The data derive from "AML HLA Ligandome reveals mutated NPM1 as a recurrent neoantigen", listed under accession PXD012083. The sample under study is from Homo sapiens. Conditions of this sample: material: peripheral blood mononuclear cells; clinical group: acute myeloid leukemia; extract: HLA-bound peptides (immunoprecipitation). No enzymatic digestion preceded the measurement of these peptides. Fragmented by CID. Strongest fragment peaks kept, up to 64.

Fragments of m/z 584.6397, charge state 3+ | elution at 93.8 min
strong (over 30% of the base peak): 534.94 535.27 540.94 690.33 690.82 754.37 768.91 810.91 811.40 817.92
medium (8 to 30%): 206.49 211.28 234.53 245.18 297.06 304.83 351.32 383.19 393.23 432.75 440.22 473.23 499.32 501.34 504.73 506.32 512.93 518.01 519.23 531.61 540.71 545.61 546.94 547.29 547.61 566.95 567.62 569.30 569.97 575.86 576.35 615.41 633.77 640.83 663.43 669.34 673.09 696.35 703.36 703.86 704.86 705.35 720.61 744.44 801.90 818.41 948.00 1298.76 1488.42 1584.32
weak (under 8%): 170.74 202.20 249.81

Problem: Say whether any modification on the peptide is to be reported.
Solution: Modifications to report: none.

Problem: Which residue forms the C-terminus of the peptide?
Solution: L/I, that is, leucine or isoleucine.

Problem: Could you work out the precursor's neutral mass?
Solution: Neutral mass: 1750.897 Da; formula: (m/z − 1.00728) × 3.

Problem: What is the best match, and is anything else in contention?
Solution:
  SQKEDKYEEEIKIL [0.99]

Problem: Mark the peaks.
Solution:
ion	m/z
y12(2+)	768.91
b12(2+)	754.37
b13(2+)	810.91
b11(2+)	690.33
b10(2+)	633.77
b13-H2O(2+)	801.90
y11(2+) iso1	705.35
y2	245.18
y11(2+)	704.86
b4	473.23
y6	744.44
b8(2+)	504.73
y5	615.41
y11-NH3(2+)	696.35
b7(2+)	440.22

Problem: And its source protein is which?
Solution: Tropomyosin alpha-3 chain (TPM3, P06753), residues 216 to 229.

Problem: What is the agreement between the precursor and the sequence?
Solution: Error in ppm: -0.9 (calculated m/z 584.6402).

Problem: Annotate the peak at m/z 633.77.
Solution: Ion: b10(2+). m/z: 633.77. Corresponds to the first 10 residues (SQKEDKYEEE), charge 2+.

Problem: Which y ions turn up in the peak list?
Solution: y2, y5, y6, y11 and y12.